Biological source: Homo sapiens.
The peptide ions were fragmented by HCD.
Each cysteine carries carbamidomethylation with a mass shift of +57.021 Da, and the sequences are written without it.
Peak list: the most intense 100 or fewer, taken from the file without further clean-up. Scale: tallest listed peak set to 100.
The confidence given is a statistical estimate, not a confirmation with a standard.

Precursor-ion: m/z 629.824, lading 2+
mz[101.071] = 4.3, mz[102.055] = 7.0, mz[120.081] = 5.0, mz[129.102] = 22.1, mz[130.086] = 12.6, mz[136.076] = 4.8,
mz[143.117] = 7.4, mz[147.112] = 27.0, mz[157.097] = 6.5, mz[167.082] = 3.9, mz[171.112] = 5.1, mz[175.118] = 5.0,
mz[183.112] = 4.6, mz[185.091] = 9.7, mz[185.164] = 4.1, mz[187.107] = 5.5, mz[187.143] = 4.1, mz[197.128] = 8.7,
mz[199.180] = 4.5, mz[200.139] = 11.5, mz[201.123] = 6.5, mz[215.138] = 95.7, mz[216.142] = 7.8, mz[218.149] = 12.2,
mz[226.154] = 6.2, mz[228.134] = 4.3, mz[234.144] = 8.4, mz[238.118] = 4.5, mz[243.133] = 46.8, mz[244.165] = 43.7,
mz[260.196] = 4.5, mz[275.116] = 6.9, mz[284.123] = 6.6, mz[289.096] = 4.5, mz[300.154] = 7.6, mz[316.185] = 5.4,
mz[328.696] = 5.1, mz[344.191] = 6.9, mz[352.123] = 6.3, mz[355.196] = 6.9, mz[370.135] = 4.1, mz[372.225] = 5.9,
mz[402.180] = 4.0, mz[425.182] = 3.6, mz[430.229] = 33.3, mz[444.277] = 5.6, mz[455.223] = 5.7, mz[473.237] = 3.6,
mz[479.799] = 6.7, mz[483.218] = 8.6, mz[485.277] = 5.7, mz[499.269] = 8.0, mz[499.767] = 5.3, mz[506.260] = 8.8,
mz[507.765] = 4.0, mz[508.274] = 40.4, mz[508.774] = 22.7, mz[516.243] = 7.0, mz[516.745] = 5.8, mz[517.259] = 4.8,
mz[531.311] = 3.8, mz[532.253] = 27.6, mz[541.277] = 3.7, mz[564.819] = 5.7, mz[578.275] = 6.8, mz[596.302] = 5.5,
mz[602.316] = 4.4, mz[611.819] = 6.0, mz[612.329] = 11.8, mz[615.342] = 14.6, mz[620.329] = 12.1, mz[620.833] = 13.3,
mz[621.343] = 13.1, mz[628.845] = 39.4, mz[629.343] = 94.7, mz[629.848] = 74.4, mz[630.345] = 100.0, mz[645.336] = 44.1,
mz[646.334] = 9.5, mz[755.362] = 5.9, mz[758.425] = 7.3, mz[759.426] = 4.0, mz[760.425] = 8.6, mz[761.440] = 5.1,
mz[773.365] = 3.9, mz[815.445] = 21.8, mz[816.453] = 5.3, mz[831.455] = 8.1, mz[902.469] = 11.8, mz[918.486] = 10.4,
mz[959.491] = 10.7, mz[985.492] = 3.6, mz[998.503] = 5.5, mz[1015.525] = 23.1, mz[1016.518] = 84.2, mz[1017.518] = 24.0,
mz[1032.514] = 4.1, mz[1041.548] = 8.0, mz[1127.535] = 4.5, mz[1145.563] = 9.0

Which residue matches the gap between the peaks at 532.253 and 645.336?
A gap of 113.083 fits leucine or isoleucine (L/I), residue mass 113.084.

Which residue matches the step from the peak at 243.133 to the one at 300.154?
The match is glycine (G): gap 57.021, residue mass 57.021.

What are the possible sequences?
LEGGSGIICQPK, 0.99

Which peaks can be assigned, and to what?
{"101.071": "imm. Q", "102.055": "imm. E", "129.102": "y_1-H2O", "130.086": "y_1-NH3", "143.117": "internal-GI-CO", "147.112": "y_1", "171.112": "internal-GI", "215.138": "a_2", "216.142": "a_2 isotope", "226.154": "y_2-H2O", "243.133": "b_2", "244.165": "y_2", "289.096": "internal-CQ", "300.154": "b_3", "355.196": "y_3-NH3", "372.225": "y_3", "402.180": "internal-ICQ", "483.218": "b_6-H2O", "532.253": "y_4", "596.302": "b_7-H2O", "645.336": "y_5", "646.334": "y_5 isotope", "758.425": "y_6", "759.426": "y_6 isotope", "815.445": "y_7", "816.453": "y_7 isotope", "902.469": "y_8", "959.491": "y_9", "998.503": "y_10-H2O", "1016.518": "y_10", "1017.518": "y_10 isotope", "1145.563": "y_11"}

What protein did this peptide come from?
Mucin-2 (MUC2, Q02817), residues 4951 to 4962.

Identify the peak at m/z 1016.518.
Assignment for m/z 1016.518: y_10, i.e. the last 10 residues (GGSGIICQPK), charge 1+.